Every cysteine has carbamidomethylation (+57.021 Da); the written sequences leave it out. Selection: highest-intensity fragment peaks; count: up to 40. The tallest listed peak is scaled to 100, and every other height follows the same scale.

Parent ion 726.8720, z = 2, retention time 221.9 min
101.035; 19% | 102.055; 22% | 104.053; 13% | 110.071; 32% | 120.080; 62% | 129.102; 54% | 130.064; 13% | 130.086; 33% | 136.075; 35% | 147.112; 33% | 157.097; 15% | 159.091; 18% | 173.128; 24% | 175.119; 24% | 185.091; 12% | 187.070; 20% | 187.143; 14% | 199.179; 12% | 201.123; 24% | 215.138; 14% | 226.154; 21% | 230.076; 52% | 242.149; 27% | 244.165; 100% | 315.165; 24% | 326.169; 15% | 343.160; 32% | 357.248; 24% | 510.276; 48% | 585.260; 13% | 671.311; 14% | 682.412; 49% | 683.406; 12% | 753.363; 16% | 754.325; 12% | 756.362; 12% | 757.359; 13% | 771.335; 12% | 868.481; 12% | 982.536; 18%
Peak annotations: {"147.11": "y1", "244.17": "y2", "357.25": "y3", "682.41": "y6", "868.48": "y7", "982.54": "y8", "101.04": "b1", "230.08": "b2", "343.16": "b3", "585.26": "b5", "771.34": "b6", "129.10": "y1-H2O", "130.09": "y1-NH3", "226.15": "y2-H2O", "315.17": "a3", "242.15": "internal-LQ", "326.17": "internal-PDL", "102.06": "Imm-E", "159.09": "Imm-W"}
Suggested sequence: [Carbamyl]-GELQNWPDLLPK
Estimated probability: 99%
Mass error: -7.9 ppm | Source protein: Transportin-1 (TNPO1, Q92973) | Location: 129-140 | Taxon: Homo sapiens | Observed mass: 1451.729 Da | Order taken from the database: P7-L9

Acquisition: This sample is of Homo sapiens origin. Recorded for this sample: material: glioblastoma cell line cells. Fragmentation used: HCD.